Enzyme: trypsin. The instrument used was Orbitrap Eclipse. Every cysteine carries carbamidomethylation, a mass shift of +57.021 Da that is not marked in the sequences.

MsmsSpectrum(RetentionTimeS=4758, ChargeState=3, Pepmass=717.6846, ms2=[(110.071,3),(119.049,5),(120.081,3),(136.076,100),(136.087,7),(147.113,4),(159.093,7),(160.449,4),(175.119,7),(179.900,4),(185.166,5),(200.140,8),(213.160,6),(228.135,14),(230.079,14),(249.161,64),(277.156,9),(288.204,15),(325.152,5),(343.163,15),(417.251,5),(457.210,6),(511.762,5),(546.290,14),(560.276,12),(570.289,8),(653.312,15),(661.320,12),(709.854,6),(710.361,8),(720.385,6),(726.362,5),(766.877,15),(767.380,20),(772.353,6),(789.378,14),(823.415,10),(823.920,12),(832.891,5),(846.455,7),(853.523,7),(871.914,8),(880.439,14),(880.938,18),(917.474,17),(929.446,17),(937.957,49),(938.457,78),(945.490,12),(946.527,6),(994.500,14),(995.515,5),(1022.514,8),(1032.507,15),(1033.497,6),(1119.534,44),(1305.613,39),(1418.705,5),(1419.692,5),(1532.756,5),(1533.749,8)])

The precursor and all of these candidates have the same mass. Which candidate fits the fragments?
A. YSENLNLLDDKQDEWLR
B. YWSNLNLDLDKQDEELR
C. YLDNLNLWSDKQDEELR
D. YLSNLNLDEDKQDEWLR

(C)

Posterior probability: 99%
Peak labels: {"136.076": "immonium Y", "159.093": "immonium W", "175.119": "y1", "200.140": "int. NL-CO", "228.135": "int. NL", "230.079": "int. DN", "249.161": "a2", "277.156": "b2", "288.204": "y2", "343.163": "int. LDN", "417.251": "y3", "457.210": "int. DNLN", "546.290": "y4", "560.276": "y9^2", "653.312": "y10^2", "661.320": "y5", "709.854": "y11^2", "710.361": "y11^2 isotope", "766.877": "y12^2", "767.380": "y12^2 isotope", "772.353": "y6-NH3", "789.378": "y6", "823.415": "y13^2", "823.920": "y13^2 isotope", "871.914": "y14-NH3^2", "880.439": "y14^2", "880.938": "y14^2 isotope", "917.474": "y7", "929.446": "y15-NH3^2", "937.957": "y15^2", "938.457": "y15^2 isotope", "994.500": "y16^2", "1032.507": "b8", "1305.613": "y10", "1418.705": "y11", "1532.756": "y12", "1533.749": "y12 isotope"}